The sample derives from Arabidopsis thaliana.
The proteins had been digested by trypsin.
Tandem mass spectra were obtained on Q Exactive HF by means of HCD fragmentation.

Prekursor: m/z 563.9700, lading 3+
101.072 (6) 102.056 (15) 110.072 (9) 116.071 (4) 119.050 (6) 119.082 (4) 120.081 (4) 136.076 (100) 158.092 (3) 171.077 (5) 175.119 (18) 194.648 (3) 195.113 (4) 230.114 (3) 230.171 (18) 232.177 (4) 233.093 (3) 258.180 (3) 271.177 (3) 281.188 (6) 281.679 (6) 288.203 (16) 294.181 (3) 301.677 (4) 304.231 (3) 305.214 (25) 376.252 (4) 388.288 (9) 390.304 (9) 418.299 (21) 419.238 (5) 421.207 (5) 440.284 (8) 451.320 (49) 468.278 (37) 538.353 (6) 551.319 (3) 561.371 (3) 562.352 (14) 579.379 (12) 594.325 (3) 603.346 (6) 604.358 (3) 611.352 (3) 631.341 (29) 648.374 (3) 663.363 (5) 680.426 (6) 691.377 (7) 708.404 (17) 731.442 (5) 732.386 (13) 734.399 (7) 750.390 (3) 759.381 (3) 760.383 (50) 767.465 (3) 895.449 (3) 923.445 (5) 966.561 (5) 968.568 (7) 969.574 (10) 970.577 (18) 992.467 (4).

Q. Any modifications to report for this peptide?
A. Yes. Modification(s): a TMTpro tag on the N-terminus and a TMTpro tag on K8.

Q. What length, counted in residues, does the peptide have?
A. The peptide is 8 residues long.

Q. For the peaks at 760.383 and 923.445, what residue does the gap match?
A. The spacing of 163.062 matches tyrosine (Y), whose residue mass is 163.063.

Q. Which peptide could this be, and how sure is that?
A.
1. (+304.21)-YYEYSTQK(+304.21) (confidence 99%)

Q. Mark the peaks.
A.
136.076 → imm. Y
760.383 → b3
451.320 → y1
468.278 → b1
631.341 → b2
305.214 → whole tag
102.056 → imm. E
562.352 → y2-NH3
732.386 → a3
579.379 → y2
440.284 → a1
101.072 → imm. Q
281.679 → y2-NH3++
680.426 → y3
603.346 → a2
923.445 → b4
992.467 → b5-H2O
767.465 → y4
895.449 → a4
561.371 → y2-H2O
230.114 → internal-TQ

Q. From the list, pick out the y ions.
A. y1, y2, y3 and y4.

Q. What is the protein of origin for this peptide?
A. Coatomer subunit alpha-2 (At2g21390, Q9SJT9), residues 342 to 349; number of other genes with the same peptide: 1.

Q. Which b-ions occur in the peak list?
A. b1, b2, b3 and b4.

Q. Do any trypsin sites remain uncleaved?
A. None were missed.